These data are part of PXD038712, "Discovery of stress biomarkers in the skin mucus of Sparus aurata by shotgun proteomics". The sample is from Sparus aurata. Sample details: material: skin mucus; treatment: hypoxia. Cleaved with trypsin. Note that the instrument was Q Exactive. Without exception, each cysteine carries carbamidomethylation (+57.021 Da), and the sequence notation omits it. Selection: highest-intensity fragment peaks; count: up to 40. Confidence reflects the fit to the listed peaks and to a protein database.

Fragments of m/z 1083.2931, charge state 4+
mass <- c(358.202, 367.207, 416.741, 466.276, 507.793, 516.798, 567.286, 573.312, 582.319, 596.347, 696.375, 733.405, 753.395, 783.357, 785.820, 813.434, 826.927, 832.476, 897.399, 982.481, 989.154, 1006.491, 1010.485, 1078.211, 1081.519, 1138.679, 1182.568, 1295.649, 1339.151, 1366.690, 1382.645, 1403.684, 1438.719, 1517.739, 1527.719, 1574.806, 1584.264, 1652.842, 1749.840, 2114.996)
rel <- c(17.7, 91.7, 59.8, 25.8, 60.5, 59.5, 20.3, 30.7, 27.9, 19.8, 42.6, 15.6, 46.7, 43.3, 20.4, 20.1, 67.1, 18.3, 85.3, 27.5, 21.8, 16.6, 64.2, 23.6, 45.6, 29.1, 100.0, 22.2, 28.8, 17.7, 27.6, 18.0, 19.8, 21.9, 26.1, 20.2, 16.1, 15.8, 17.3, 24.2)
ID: RAALPSHVVTMLDNFPTNLHPMSQFSAAITALNSESSFAR isolated at M+1
Reliability: 70%
Competing matches: RAALPSHVVTMLDNFPTN(+0.98)LHPMSQFSAAITALNSESSFAR, 15%
From protein: Citrate synthase (CS, A0A0B4KJH3); Species: Sparus aurata; Precursor neutral mass: 4329.143 Da (M+1 peak)
Explained peaks (best match):
358.202	b7-H2O++
367.207	b7++
416.741	b8++
466.276	b9++
507.793	b10-H2O++
516.798	b10++
567.286	y5
573.312	b11-H2O++
582.319	b11++
596.347	b6
696.375	b13++
733.405	b7
753.395	b14++
783.357	y7
826.927	b15++
832.476	b8
897.399	y8
1010.485	y9
1081.519	y10
1182.568	y11
1295.649	y12
1339.151	y25++
1366.690	y13
1403.684	y26-H2O++
1517.739	b28++
1652.842	b15
2114.996	y20